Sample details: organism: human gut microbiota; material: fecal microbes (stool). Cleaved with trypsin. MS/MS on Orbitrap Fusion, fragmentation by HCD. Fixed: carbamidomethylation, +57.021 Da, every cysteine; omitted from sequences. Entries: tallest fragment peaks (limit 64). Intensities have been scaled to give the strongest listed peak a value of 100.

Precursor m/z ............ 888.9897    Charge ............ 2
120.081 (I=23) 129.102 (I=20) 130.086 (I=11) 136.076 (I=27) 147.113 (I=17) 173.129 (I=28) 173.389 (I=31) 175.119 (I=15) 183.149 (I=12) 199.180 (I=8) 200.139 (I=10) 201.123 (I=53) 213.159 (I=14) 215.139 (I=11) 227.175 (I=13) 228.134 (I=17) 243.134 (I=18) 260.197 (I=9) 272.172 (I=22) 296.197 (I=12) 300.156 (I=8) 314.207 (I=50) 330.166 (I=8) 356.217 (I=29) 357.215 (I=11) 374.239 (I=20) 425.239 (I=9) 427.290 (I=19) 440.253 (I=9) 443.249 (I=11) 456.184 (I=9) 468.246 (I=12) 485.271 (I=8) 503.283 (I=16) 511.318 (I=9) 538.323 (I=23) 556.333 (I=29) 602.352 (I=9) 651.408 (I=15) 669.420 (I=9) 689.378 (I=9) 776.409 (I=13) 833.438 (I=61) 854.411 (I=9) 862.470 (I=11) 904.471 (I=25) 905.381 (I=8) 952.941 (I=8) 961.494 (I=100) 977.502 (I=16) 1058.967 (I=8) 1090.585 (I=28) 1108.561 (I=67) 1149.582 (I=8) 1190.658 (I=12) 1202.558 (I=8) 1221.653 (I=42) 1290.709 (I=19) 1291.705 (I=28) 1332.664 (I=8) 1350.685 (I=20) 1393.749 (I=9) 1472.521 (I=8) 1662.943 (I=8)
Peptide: TVLLEVFGAGSSIENLK
Conf.: 98%
Lower-ranked matches: -
Chemical formula: C80H133N19O26; Calculated monoisotopic mass: 1775.9669 Da; Precursor mass error: -1.2 ppm; Matched intensity: 37%; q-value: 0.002; Residues whose order the peaks leave open: T1-V2, V6-I13
Assigned peaks:
120.081 (I=23) [Imm-F] 129.102 (I=20) [y1-H2O] 130.086 (I=11) [y1-NH3] 136.076 (I=27) [?] 147.113 (I=17) [y1] 173.129 (I=28) [a2] 173.389 (I=31) [?] 175.119 (I=15) [?] 183.149 (I=12) [?] 199.180 (I=8) [?] 200.139 (I=10) [?] 201.123 (I=53) [b2] 213.159 (I=14) [?] 215.139 (I=11) [?] 227.175 (I=13) [?] 228.134 (I=17) [?] 243.134 (I=18) [?] 260.197 (I=9) [y2] 272.172 (I=22) [?] 296.197 (I=12) [b3-H2O] 300.156 (I=8) [?] 314.207 (I=50) [b3] 330.166 (I=8) [internal SIE] 356.217 (I=29) [internal LLE] 357.215 (I=11) [y3-NH3] 374.239 (I=20) [y3] 425.239 (I=9) [?] 427.290 (I=19) [b4] 440.253 (I=9) [?] 443.249 (I=11) [?] 456.184 (I=9) [?] 468.246 (I=12) [?] 485.271 (I=8) [y4-H2O] 503.283 (I=16) [y4] 511.318 (I=9) [?] 538.323 (I=23) [b5-H2O] 556.333 (I=29) [b5] 602.352 (I=9) [?] 651.408 (I=15) [?] 669.420 (I=9) [?] 689.378 (I=9) [?] 776.409 (I=13) [?] 833.438 (I=61) [?] 854.411 (I=9) [?] 862.470 (I=11) [?] 904.471 (I=25) [?] 905.381 (I=8) [?] 952.941 (I=8) [?] 961.494 (I=100) [?] 977.502 (I=16) [?] 1058.967 (I=8) [?] 1090.585 (I=28) [?] 1108.561 (I=67) [?] 1149.582 (I=8) [?] 1190.658 (I=12) [?] 1202.558 (I=8) [?] 1221.653 (I=42) [y12] 1290.709 (I=19) [?] 1291.705 (I=28) [?] 1332.664 (I=8) [?] 1350.685 (I=20) [y13] 1393.749 (I=9) [?] 1472.521 (I=8) [?] 1662.943 (I=8) [?]